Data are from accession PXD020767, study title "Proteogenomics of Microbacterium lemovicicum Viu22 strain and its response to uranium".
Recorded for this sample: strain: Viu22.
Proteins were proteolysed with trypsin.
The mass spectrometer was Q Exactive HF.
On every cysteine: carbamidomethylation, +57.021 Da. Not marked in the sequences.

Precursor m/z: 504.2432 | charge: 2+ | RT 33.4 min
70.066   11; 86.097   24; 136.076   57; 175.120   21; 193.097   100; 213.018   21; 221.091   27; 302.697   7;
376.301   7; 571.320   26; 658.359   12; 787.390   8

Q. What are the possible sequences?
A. GYESPAIDR
Confidence: very strong

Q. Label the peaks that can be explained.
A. {"y1": 175.120, "y5": 571.320, "y6": 658.359, "y7": 787.390, "b2": 221.091, "a2": 193.097, "imm(P)": 70.066, "imm(L/I)": 86.097, "imm(Y)": 136.076}

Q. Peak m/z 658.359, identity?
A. m/z 658.359 represents y6, namely the last 6 residues (SPAIDR), charge 1+.